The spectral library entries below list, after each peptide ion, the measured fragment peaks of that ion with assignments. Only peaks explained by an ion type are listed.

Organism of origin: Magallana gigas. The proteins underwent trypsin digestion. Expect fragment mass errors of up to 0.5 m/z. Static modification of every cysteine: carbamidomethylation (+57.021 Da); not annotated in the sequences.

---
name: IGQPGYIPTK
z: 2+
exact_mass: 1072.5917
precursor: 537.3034
mz: [299.2,345.3,443.4,452.4,458.3,616.3,678.4,729.3,730.3,775.4,776.4]
h: [252,131,155,70,89,49,43,123,46,999,324]
ann: ["b3","y3","y8-18^2","y8^2","y4","b6","y6","b7","b7 M+1","y7","y7 M+1"]
Confidence in the match: 0.99

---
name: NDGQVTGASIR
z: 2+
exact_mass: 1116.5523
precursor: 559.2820
mz: [230.1,288.4,375.3,398.3,415.2,446.3,496.3,497.2,502.4,503.3,504.3,514.3,515.3,550.5,598.3,604.4,605.3,615.3,703.5,704.5,831.5,888.5,889.5]
h: [146,62,229,75,289,66,82,124,82,458,114,431,103,999,100,899,271,126,646,200,98,246,102]
ann: ["b2","y2","y3","b4-17","b4","y4","b5-18","b5-17","y10^2","y5","y5 M+1","b5","b5 M+1","prec-18^2","b6-17","y6","y6 M+1","b6","y7","y7 M+1","y8","y9","y9 M+1"]
Confidence in the match: 0.99

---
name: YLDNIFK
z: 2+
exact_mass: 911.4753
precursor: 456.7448
mz: [249.2,277.2,294.2,392.3,521.2,602.1,603.2,636.3,637.3,749.4,750.4,766.3,767.4]
h: [427,191,47,23,33,27,14,999,278,124,46,23,13]
ann: ["a2","b2","y2","b3","y4","b5-17","b5-17 M+1","y5","y5 M+1","y6","y6 M+1","b6","b6 M+1"]
Confidence in the match: 0.99